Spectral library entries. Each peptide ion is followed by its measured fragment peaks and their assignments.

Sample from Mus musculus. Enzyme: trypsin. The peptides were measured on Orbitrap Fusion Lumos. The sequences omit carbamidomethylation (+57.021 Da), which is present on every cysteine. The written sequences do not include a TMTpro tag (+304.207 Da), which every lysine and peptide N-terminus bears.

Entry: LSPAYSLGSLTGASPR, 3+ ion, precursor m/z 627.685
120.080	22	?
136.075	65	immonium Y
173.128	12	internal SL-CO
175.119	23	y1
183.112	9	internal SL-H2O
199.107	8	?
201.123	12	internal SL
227.102	10	?
230.170	15	?
240.134	7	?
255.144	18	y2-NH3
272.171	9	y2
292.689	8	?
305.214	21	cleaved tag
376.251	26	?
383.203	12	?
388.287	18	?
400.230	98	?
418.298	25	b1
451.320	62	?
461.304	27	?
477.262	14	?
487.262	31	y5
487.320	23	b2-H2O
505.330	46	b2
507.292	22	?
530.362	12	?
550.388	8	?
564.313	18	?
564.404	9	?
575.318	25	?
588.309	46	y6
590.347	10	?
602.382	8	b3
638.423	13	?
645.425	12	a4
650.361	12	?
673.420	100	b4
678.356	89	?
690.408	7	?
701.394	14	y7
704.371	7	?
705.373	60	?
733.363	9	?
734.365	11	?
736.450	8	?
742.441	8	?
788.425	22	y8
791.440	19	?
803.447	21	?
827.436	14	y9-H2O
836.483	25	b5
845.447	84	y9
848.390	9	?
849.391	17	?
887.479	32	?
905.502	54	b6-H2O
923.514	32	b6
958.530	15	y10
962.474	13	?
962.546	16	?
1045.562	11	y11
1335.781	16	?
1490.899	25	?
Match probability: 0.99